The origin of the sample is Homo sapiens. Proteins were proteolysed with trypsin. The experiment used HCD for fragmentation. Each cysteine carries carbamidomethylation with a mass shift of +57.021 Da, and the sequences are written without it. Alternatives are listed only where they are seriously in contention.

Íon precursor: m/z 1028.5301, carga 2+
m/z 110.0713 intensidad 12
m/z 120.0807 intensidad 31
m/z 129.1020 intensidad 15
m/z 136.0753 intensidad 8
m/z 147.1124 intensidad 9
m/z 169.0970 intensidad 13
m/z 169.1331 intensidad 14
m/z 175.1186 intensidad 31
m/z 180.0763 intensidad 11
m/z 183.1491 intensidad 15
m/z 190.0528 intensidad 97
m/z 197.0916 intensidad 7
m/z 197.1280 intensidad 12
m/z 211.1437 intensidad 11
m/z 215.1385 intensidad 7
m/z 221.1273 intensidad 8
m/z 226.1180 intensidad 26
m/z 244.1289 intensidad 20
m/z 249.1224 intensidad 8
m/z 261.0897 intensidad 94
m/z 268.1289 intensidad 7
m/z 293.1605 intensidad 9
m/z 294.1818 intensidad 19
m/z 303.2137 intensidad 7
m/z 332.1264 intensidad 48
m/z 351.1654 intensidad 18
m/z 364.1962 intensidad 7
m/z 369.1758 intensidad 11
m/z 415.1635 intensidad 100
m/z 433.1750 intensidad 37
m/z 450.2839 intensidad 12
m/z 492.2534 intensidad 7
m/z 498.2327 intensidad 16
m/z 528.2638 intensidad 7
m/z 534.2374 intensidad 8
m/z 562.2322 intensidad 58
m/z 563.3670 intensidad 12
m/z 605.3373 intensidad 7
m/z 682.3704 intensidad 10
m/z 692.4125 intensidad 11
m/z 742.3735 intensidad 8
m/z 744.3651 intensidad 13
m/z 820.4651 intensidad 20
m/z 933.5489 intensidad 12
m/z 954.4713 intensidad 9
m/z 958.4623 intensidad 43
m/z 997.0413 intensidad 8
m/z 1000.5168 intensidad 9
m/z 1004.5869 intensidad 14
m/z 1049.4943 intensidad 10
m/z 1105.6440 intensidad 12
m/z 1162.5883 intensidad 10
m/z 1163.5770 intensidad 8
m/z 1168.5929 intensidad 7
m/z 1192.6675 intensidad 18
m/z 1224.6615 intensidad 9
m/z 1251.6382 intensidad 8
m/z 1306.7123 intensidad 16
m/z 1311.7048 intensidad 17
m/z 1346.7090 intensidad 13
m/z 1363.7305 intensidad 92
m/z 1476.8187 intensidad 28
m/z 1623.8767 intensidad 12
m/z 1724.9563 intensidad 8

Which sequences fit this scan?
(ac)-M(ox)AATFIGNSTAIQELFKR - confident, 99%

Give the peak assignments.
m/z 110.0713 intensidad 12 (unknown)
m/z 120.0807 intensidad 31 (imm(F))
m/z 129.1020 intensidad 15 (unknown)
m/z 136.0753 intensidad 8 (unknown)
m/z 147.1124 intensidad 9 (unknown)
m/z 169.0970 intensidad 13 (unknown)
m/z 169.1331 intensidad 14 (unknown)
m/z 175.1186 intensidad 31 (y1)
m/z 180.0763 intensidad 11 (unknown)
m/z 183.1491 intensidad 15 (unknown)
m/z 190.0528 intensidad 97 (b1)
m/z 197.0916 intensidad 7 (b2-CH4SO)
m/z 197.1280 intensidad 12 (unknown)
m/z 211.1437 intensidad 11 (unknown)
m/z 215.1385 intensidad 7 (unknown)
m/z 221.1273 intensidad 8 (internal TF-CO)
m/z 226.1180 intensidad 26 (internal AAT-H2O)
m/z 244.1289 intensidad 20 (internal AAT)
m/z 249.1224 intensidad 8 (internal TF)
m/z 261.0897 intensidad 94 (b2)
m/z 268.1289 intensidad 7 (b3-CH4SO)
m/z 293.1605 intensidad 9 (unknown)
m/z 294.1818 intensidad 19 (unknown)
m/z 303.2137 intensidad 7 (y2)
m/z 332.1264 intensidad 48 (b3)
m/z 351.1654 intensidad 18 (unknown)
m/z 364.1962 intensidad 7 (unknown)
m/z 369.1758 intensidad 11 (b4-CH4SO)
m/z 415.1635 intensidad 100 (b4-H2O)
m/z 433.1750 intensidad 37 (b4)
m/z 450.2839 intensidad 12 (y3)
m/z 492.2534 intensidad 7 (unknown)
m/z 498.2327 intensidad 16 (unknown)
m/z 528.2638 intensidad 7 (unknown)
m/z 534.2374 intensidad 8 (unknown)
m/z 562.2322 intensidad 58 (b5-H2O)
m/z 563.3670 intensidad 12 (y4)
m/z 605.3373 intensidad 7 (unknown)
m/z 682.3704 intensidad 10 (y12^2)
m/z 692.4125 intensidad 11 (y5)
m/z 742.3735 intensidad 8 (unknown)
m/z 744.3651 intensidad 13 (unknown)
m/z 820.4651 intensidad 20 (y6)
m/z 933.5489 intensidad 12 (y7)
m/z 954.4713 intensidad 9 (unknown)
m/z 958.4623 intensidad 43 (unknown)
m/z 997.0413 intensidad 8 (unknown)
m/z 1000.5168 intensidad 9 (unknown)
m/z 1004.5869 intensidad 14 (y8)
m/z 1049.4943 intensidad 10 (unknown)
m/z 1105.6440 intensidad 12 (y9)
m/z 1162.5883 intensidad 10 (unknown)
m/z 1163.5770 intensidad 8 (unknown)
m/z 1168.5929 intensidad 7 (unknown)
m/z 1192.6675 intensidad 18 (y10)
m/z 1224.6615 intensidad 9 (unknown)
m/z 1251.6382 intensidad 8 (unknown)
m/z 1306.7123 intensidad 16 (y11)
m/z 1311.7048 intensidad 17 (unknown)
m/z 1346.7090 intensidad 13 (y12-NH3)
m/z 1363.7305 intensidad 92 (y12)
m/z 1476.8187 intensidad 28 (y13)
m/z 1623.8767 intensidad 12 (y14)
m/z 1724.9563 intensidad 8 (unknown)

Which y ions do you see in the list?
y1, y2, y3, y4, y5, y6, y7, y8, y9, y10, y11, y12, y13 and y14.

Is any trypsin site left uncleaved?
Missed after K17; count 1.

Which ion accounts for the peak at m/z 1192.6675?
m/z 1192.6675 is labelled y10, which refers to the last 10 residues (STAIQELFKR), charge 1+.